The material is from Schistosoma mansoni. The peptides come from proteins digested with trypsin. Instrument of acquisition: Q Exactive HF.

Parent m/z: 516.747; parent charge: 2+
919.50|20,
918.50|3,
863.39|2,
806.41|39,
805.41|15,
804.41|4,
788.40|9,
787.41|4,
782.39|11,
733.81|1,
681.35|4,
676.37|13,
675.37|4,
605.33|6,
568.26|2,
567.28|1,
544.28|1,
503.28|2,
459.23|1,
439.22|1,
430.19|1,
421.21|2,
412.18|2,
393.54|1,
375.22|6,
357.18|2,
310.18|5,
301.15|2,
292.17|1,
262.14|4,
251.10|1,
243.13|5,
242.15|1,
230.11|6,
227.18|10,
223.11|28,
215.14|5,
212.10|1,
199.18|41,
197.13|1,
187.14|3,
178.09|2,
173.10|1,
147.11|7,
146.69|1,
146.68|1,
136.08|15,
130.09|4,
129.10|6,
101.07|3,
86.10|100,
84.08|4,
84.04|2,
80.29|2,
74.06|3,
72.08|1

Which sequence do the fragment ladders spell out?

At charge 2+, a precursor m/z of 516.747 gives a neutral mass of 1031.479 Da.

The y series goes from the C-terminus, and its starting value is water plus a proton (19.018):
y1 147.11: +128.09 = K
y2 310.18: +163.07 = Y
y3 439.22: +129.04 = E
y4 568.26: +129.04 = E
y5 681.35: +113.09 = L/I
y6 782.39: +101.04 = T
From: last y ion; to: whole peptide (MH+); difference: 250.10 = a gap that fits S + Y (order open)

Combined: {250.10}TLEEYK. These steps give only the mass of each gap. I and L are not distinguished.

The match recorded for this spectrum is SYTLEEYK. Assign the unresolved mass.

Gap 250.10 -> SY (250.095)
Its calculated mass is 1031.481 Da, and the precursor gives 1031.479.

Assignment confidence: 0.99
Annotation: imm. T 74.06 | imm. E-H2O 84.04 | imm. K-NH3 84.08 | imm. L/I 86.10 | y1-H2O 129.10 | y1-NH3 130.09 | imm. Y 136.08 | y1 147.11 | internal TL-CO 187.14 | internal TL-H2O 197.13 | internal TL 215.14 | a2 223.11 | internal LE 243.13 | b2 251.10 | y2-H2O 292.17 | y2 310.18 | y3-H2O 421.21 | y3 439.22 | y4 568.26 | y5 681.35 | y6 782.39
Probably mixed in: ILEATQLDK/2 at m/z 515.79, with b2 227.18 | y2 262.14 | y3 375.22 | y4 503.28 | y6 675.37 | y7 804.41